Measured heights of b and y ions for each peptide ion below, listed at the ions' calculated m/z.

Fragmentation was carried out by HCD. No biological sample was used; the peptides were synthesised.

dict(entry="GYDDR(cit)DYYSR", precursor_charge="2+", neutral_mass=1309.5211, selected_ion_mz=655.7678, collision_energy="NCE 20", moz=[175.119, 221.092, 262.151, 336.119, 425.214, 430.698, 451.146, 488.212, 545.725, 588.278, 608.231, 627.257, 703.305, 723.258, 860.390, 886.321, 975.417, 1049.385, 1090.444, 1136.417], intensity=[14, 65, 51, 45, 63, 3, 27, 7, 51, 45, 16, 7, 100, 10, 21, 8, 28, 7, 50, 2], annotation=["y1", "b2", "y2", "b3", "y3", "y6^2", "b4", "y7^2", "y8^2", "y4", "b5", "y9^2", "y5", "b6", "y6", "b7", "y7", "b8", "y8", "b9"])

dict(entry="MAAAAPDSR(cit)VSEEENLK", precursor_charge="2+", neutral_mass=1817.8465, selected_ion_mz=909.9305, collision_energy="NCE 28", moz=[147.113, 203.085, 260.197, 274.122, 345.159, 374.240, 416.196, 503.282, 632.325, 702.336, 737.855, 761.368, 808.892, 848.400, 947.468, 971.461, 1104.553, 1191.585, 1306.612, 1403.665, 1474.702], intensity=[2, 19, 3, 68, 79, 6, 39, 7, 11, 61, 20, 9, 3, 40, 32, 2, 4, 9, 6, 100, 15], annotation=["y1", "b2", "y2", "b3", "b4", "y3", "b5", "y4", "y5", "y12^2", "y13^2", "y6", "y15^2", "y7", "y8", "b10", "y9", "y10", "y11", "y12", "y13"])

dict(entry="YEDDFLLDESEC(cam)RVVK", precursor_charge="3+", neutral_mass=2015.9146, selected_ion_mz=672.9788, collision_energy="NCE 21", moz=[293.113, 408.140, 503.753, 523.167, 561.266, 617.808, 670.235, 674.350, 747.885, 805.398, 862.912, 927.433], intensity=[28, 3, 1, 2, 2, 4, 1, 9, 7, 9, 100, 21], annotation=["b2", "b3", "y8^2", "b4", "y9^2", "y10^2", "b5", "y11^2", "y12^2", "y13^2", "y14^2", "y15^2"])

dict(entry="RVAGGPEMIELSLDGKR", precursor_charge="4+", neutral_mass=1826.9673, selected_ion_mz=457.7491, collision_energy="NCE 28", moz=[175.119, 180.621, 221.132, 269.658, 327.214, 334.180, 338.193, 360.235, 384.235, 394.735, 441.257, 459.256, 463.247, 475.262, 515.798, 581.318, 588.346, 645.840, 667.352, 675.378, 788.462, 798.393, 917.505, 1030.589], intensity=[6, 2, 2, 2, 3, 6, 9, 18, 8, 13, 100, 25, 13, 16, 27, 18, 12, 4, 54, 37, 27, 15, 21, 3], annotation=["y1", "y3^2", "b5^2", "b6^2", "b3", "b7^2", "y6^2", "y3", "b4", "y7^2", "b5", "y8^2", "y12^3", "y4", "y9^2", "y10^2", "y5", "y11^2", "b7", "y6", "y7", "b8", "y8", "y9"])

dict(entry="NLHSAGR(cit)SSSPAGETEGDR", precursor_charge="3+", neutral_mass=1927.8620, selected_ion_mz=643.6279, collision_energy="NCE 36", moz=[175.119, 228.134, 290.146, 347.167, 365.193, 369.188, 412.704, 452.225, 466.209, 476.210, 509.725, 523.262, 577.258, 580.284, 706.300, 737.369, 763.322, 782.845, 824.401, 834.359, 851.375, 931.412, 998.465, 1018.444, 1105.476, 1192.508], intensity=[22, 3, 1, 24, 19, 6, 3, 11, 46, 9, 3, 9, 34, 14, 12, 6, 84, 4, 5, 61, 2, 100, 3, 12, 5, 3], annotation=["y1", "b2", "y2", "y3", "b3", "b7^2", "b8^2", "b4", "y9^2", "y4", "y10^2", "b5", "y5", "b6", "y6", "b7", "y7", "y16^2", "b8", "y8", "y17^2", "y9", "b10", "y10", "y11", "y12"])

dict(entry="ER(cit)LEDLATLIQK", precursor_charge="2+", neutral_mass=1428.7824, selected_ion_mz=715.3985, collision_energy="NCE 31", moz=[147.113, 275.171, 287.135, 388.255, 400.219, 501.340, 572.335, 602.387, 673.424, 786.508, 901.535, 1030.578, 1143.662], intensity=[17, 45, 36, 48, 16, 34, 3, 58, 98, 52, 100, 95, 89], annotation=["y1", "y2", "b2", "y3", "b3", "y4", "y10^2", "y5", "y6", "y7", "y8", "y9", "y10"])

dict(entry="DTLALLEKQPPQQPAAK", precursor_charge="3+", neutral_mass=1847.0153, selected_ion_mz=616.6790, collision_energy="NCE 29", moz=[147.113, 217.082, 218.150, 330.166, 370.208, 386.240, 401.203, 418.735, 514.298, 546.812, 611.333, 627.371, 642.357, 667.869, 724.417, 739.410, 756.414, 759.936, 816.478, 836.462, 964.521, 1012.567], intensity=[7, 26, 3, 26, 7, 19, 28, 54, 14, 7, 19, 4, 3, 28, 44, 29, 7, 47, 18, 100, 11, 17], annotation=["y1", "b2", "y2", "b3", "y7^2", "y4", "b4", "y8^2", "y5", "y10^2", "y11^2", "b6", "y6", "b12^2", "y13^2", "y7", "b7", "y14^2", "y15^2", "y8", "y9", "b9"])